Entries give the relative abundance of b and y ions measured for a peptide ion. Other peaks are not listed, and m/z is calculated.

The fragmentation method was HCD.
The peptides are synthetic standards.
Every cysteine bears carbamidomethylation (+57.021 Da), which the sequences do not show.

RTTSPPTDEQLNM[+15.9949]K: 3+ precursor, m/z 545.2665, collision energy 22
147.11=6.0 y1+
261.14=1.0 y4++
272.15=34.0 b5++
294.15=10.0 y2+
320.67=18.0 b6++
325.17=7.0 y5++
359.20=4.0 b3+
371.20=24.0 b7++
389.69=7.0 y6++
408.19=55.0 y3+
428.71=11.0 b8++
446.24=100.0 b4+
493.23=36.0 b9++
521.28=50.0 y4+
543.29=7.0 b5+
546.26=3.0 y9++
557.26=30.0 b10++
594.78=42.0 y10++
613.80=25.0 b11++
638.30=1.0 y11++
649.33=32.0 y5+
670.83=3.0 b12++
741.39=22.0 b7+
744.34=9.0 b13++
778.38=21.0 y6+
856.42=17.0 b8+
893.40=29.0 y7+
985.46=7.0 b9+
994.45=19.0 y8+
1091.50=14.0 y9+
1113.52=8.0 b10+

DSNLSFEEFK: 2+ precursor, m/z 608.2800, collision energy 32
147.11=11.0 y1+
203.07=18.0 b2+
294.18=37.0 y2+
317.11=30.0 b3+
423.22=14.0 y3+
430.19=8.0 b4+
517.23=2.0 b5+
552.27=17.0 y4+
699.33=40.0 y5+
786.37=100.0 y6+
899.45=26.0 y7+
1013.49=13.0 y8+

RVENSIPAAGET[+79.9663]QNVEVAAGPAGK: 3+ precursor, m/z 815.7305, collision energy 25
147.11=2.0 y1+
204.13=6.0 y2+
372.22=10.0 y4+
429.25=27.0 y5+
469.76=2.0 b9++
499.26=2.0 b4+
500.28=17.0 y6+
562.79=2.0 b11++
570.80=2.0 y12++
571.32=34.0 y7+
586.29=5.0 b5+
670.39=16.0 y8+
699.38=100.0 b6+
754.34=4.0 y15++
774.35=9.0 b14++
789.86=6.0 y16++
799.43=41.0 y9+
823.88=18.0 b15++
867.47=20.0 b8+
873.91=49.0 y18++
888.40=6.0 b16++
898.50=20.0 y10+
937.94=6.0 b17++
938.51=22.0 b9+
973.45=7.0 b18++
973.96=5.0 y20++
995.53=6.0 b10+
1008.97=3.0 b19++
1012.54=23.0 y11+
1037.48=3.0 b20++
1124.57=10.0 b11+
1140.60=3.0 y12+
1507.68=2.0 y15+

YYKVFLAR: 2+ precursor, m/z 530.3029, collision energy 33
175.12=10.0 y1+
246.16=4.0 y2+
327.13=8.0 b2+
359.24=9.0 y3+
367.24=29.0 y6++
448.77=11.0 y7++
455.23=3.0 b3+
506.31=65.0 y4+
554.30=11.0 b4+
605.38=100.0 y5+
733.47=88.0 y6+
896.54=21.0 y7+

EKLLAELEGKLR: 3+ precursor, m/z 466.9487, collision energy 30
175.12=13.0 y1+
208.65=1.0 y3++
237.16=25.0 y4++
258.14=8.0 b2+
288.20=19.0 y2+
301.68=9.0 y5++
358.23=36.0 y6++
371.23=16.0 b3+
416.30=8.0 y3+
422.75=23.0 y7++
458.27=91.0 y8++
473.32=100.0 y4+
484.31=3.0 b4+
514.81=78.0 y9++
555.35=5.0 b5+
571.35=73.0 y10++
602.36=83.0 y5+
635.40=5.0 y11++
684.39=10.0 b6+
715.45=37.0 y6+
797.48=3.0 b7+
844.49=19.0 y7+
915.53=34.0 y8+
1028.61=3.0 y9+

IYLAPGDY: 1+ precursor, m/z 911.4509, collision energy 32
182.08=7.0 y1+
277.15=49.0 b2+
297.11=8.0 y2+
354.13=7.0 y3+
390.24=20.0 b3+
451.18=100.0 y4+
461.28=3.0 b4+
522.22=17.0 y5+

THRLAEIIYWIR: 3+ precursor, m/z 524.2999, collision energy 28
175.12=10.0 y1+
239.11=6.0 b2+
254.65=1.0 b4++
288.20=9.0 y2+
290.17=10.0 b5++
319.18=10.0 y4++
354.69=41.0 b6++
375.72=6.0 y5++
411.24=55.0 b7++
467.78=22.0 b8++
474.28=43.0 y3+
549.31=6.0 b9++
579.34=5.0 b5+
637.35=100.0 y4+
642.35=2.0 b10++
666.89=16.0 y10++
708.38=42.0 b6+
735.42=5.0 y11++
750.43=40.0 y5+
821.46=49.0 b7+
863.51=10.0 y6+
934.55=15.0 b8+
992.56=4.0 y7+
1097.61=2.0 b9+

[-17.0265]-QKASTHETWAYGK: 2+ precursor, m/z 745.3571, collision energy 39
147.11=34.0 y1+
204.13=100.0 y2+
240.13=17.0 b2+
311.17=14.0 b3+
367.20=51.0 y3+
383.18=2.0 b7++
398.20=4.0 b4+
433.70=3.0 b8++
438.23=19.0 y4+
496.24=5.0 y8++
499.25=3.0 b5+
526.74=2.0 b9++
546.76=1.0 y9++
624.31=7.0 y5+
636.31=17.0 b6+
725.36=7.0 y6+
765.35=14.0 b7+
854.40=6.0 y7+
866.40=14.0 b8+
991.46=6.0 y8+
1052.48=7.0 b9+
1092.51=2.0 y9+
1123.52=11.0 b10+
1286.58=1.0 b11+

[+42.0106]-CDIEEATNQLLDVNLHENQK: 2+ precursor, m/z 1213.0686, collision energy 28
147.11=6.0 y1+
275.17=8.0 y2+
318.08=44.0 b2+
389.21=27.0 y3+
431.16=100.0 b3+
518.26=34.0 y4+
560.20=71.0 b4+
655.32=58.0 y5+
689.24=71.0 b5+
760.28=60.0 b6+
768.40=26.0 y6+
782.91=6.0 y13++
833.43=8.0 y14++
861.33=33.0 b7+
868.95=22.0 y15++
882.44=73.0 y7+
933.47=26.0 y16++
975.37=5.0 b8+
981.51=60.0 y8+
997.99=15.0 y17++
1054.53=19.0 y18++
1096.54=85.0 y9+
1103.43=45.0 b9+
1112.05=10.0 y19++
1140.02=3.0 b19++
1209.62=64.0 y10+
1216.52=41.0 b10+
1322.71=43.0 y11+
1329.60=5.0 b11+
1450.76=14.0 y12+
1543.69=4.0 b13+
1564.81=21.0 y13+
1665.86=21.0 y14+
1736.89=8.0 y15+
1865.94=5.0 y16+

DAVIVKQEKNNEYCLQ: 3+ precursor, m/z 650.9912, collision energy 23
147.08=100.0 y1+
187.07=24.0 b2+
260.16=32.0 y2+
286.14=48.0 b3+
399.22=30.0 b4+
420.19=7.0 y3+
498.29=15.0 b5+
583.25=3.0 y4+
620.34=2.0 b11++
684.86=13.0 b12++
727.34=4.0 y11++
754.45=3.0 b7+
766.39=19.0 b13++
776.87=15.0 y12++
833.42=38.0 y13++
846.41=40.0 b14++
882.95=19.0 y14++
902.95=39.0 b15++
1011.58=1.0 b9+

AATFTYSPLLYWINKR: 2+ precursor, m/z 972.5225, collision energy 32
143.08=4.0 b2+
175.12=8.0 y1+
244.13=15.0 b3+
303.21=1.0 y2+
391.20=2.0 b4+
417.26=7.0 y3+
492.25=4.0 b5+
530.34=7.0 y4+
601.86=12.0 y9++
645.37=9.0 y10++
716.42=18.0 y5+
726.90=2.0 y11++
742.34=2.0 b7+
777.43=3.0 y12++
850.96=1.0 y13++
879.48=28.0 y6+
901.49=4.0 y14++
992.57=14.0 y7+
1105.65=7.0 y8+
1202.70=100.0 y9+
1289.74=67.0 y10+
1452.80=40.0 y11+
1553.85=30.0 y12+
1700.92=6.0 y13+

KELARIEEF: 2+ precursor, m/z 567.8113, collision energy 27
166.09=26.3 y1+
258.14=10.5 b2+
295.13=5.3 y2+
371.23=5.3 b3+
420.75=15.8 b7++
485.27=63.1 b8++
598.37=5.3 b5+
693.36=10.5 y5+
764.39=26.3 y6+
840.49=15.8 b7+
877.48=89.5 y7+
969.54=10.5 b8+
1006.52=100.0 y8+

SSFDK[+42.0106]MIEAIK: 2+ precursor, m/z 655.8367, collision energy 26
147.11=33.0 y1+
175.07=17.0 b2+
260.20=11.0 y2+
322.14=3.0 b3+
331.23=20.0 y3+
437.17=10.0 b4+
437.76=7.0 y7++
460.28=33.0 y4+
495.27=7.0 y8++
568.80=100.0 y9++
573.36=29.0 y5+
607.27=11.0 b5+
612.32=11.0 y10++
704.40=52.0 y6+
738.31=8.0 b6+
851.40=6.0 b7+
874.51=36.0 y7+
980.44=4.0 b8+
989.53=69.0 y8+
1051.48=9.0 b9+
1136.60=28.0 y9+
1164.56=5.0 b10+